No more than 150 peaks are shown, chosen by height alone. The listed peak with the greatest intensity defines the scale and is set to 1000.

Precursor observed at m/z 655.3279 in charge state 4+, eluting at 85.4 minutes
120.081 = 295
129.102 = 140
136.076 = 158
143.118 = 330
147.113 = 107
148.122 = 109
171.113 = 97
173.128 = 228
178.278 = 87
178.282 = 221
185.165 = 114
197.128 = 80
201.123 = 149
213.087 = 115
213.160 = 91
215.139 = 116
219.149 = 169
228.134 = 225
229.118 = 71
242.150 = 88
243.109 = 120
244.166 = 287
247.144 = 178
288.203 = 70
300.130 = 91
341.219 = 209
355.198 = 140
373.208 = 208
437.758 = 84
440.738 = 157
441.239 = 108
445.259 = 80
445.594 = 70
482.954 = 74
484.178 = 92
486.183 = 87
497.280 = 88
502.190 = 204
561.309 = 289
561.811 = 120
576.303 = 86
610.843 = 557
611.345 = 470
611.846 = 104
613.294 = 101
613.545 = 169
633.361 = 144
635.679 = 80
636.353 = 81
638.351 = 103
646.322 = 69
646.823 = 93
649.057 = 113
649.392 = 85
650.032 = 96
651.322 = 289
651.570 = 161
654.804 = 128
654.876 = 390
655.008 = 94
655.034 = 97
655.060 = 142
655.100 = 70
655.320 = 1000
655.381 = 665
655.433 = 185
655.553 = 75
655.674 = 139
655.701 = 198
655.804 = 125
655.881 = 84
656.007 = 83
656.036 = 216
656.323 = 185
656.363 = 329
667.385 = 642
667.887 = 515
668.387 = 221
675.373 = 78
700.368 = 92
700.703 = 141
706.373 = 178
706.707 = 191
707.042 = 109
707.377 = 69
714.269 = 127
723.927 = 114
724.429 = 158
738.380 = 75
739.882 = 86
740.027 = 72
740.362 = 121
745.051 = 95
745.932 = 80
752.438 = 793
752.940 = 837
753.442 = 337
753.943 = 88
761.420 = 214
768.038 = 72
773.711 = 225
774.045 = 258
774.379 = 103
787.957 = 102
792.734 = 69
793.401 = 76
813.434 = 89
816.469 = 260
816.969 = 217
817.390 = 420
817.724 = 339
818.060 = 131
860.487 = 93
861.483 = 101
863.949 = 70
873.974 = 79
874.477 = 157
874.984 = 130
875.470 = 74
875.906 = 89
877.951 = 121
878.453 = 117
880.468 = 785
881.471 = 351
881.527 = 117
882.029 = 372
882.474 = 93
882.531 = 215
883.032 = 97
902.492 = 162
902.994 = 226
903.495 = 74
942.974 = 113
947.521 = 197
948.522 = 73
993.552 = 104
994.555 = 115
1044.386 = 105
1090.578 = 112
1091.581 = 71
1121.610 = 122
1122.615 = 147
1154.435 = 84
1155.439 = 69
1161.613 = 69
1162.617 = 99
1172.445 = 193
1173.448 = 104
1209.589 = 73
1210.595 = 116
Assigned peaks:
* 752.940 = y13^2+ iso1
* 752.438 = y13^2+
* 880.468 = y7
* 667.385 = y11^2+
* 610.843 = y10^2+
* 667.887 = y11^2+ iso1
* 611.345 = y10^2+ iso1
* 881.471 = y7 iso1
* 753.442 = y13^2+ iso2
* 120.081 = Imm-F
* 561.309 = y9^2+
* 816.469 = y15^2+
* 902.994 = y17^2+ iso1
* 668.387 = y11^2+ iso2
* 816.969 = y15^2+ iso1
* 341.219 = internal LVQ
* 502.190 = b6
* 1172.445 = b14
* 706.707 = y20^3+ iso1
* 706.373 = y20^3+
* 902.492 = y17^2+
* 724.429 = y12^2+ iso1
* 440.738 = y7^2+
* 874.477 = y16^2+ iso1
* 1122.615 = y9 iso1
* 129.102 = y1-H2O
* 874.984 = y16^2+ iso2
* 714.269 = b8
* 1121.610 = y9
* 561.811 = y9^2+ iso1
* 243.109 = b3
* 994.555 = y8 iso1
* 723.927 = y12^2+
* 707.042 = y20^3+ iso2
* 441.239 = y7^2+ iso1
* 147.113 = y1
* 1044.386 = b12
* 1173.448 = b14 iso1
* 611.846 = y10^2+ iso2
* 993.552 = y8
* 787.957 = y14^2+
* 882.474 = y7 iso2
* 484.178 = b6-H2O
* 300.130 = b4
* 753.943 = y13^2+ iso3
* 242.150 = internal AGL
* 497.280 = y8^2+
* 486.183 = internal PDTGD
* 1154.435 = b14-H2O
* 445.259 = y11^3+
* 635.679 = y18^3+
* 873.974 = y16^2+
* 903.495 = y17^2+ iso2
* 482.954 = y12^3+
* 445.594 = y11^3+ iso1
* 1155.439 = b14-H2O iso1
* 792.734 = y23^3+
* 707.377 = y20^3+ iso3
Match: GGQGSDPDTGDGAGLLVQIPDAFFRK, confident, 99%
Modifications: none
Formula: C114H176N32O39
Precursor mass error: +2.0 ppm
Explained intensity: 45%
Bonds covered: 16 of 25
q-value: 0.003
From protein: Glutamate synthase [NADPH] large chain (gltA, P39812)
Neutral mass: 2617.282 Da

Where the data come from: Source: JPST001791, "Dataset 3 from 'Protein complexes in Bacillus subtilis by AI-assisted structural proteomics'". The biological source of the sample is Bacillus subtilis subsp. subtilis str. 168. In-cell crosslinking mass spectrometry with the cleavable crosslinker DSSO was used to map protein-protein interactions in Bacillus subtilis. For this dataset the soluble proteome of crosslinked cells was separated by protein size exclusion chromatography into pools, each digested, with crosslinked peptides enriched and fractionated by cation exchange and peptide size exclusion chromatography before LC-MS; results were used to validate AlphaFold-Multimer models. Recorded for this sample: strain: 168; material: cells, soluble proteome; treatment: in-cell crosslinking with DSSO; extract: crosslinked peptides enriched by cation exchange and size exclusion chromatography. Proteins were cut into peptides with trypsin. The experiment used Orbitrap Fusion Lumos as its mass spectrometer.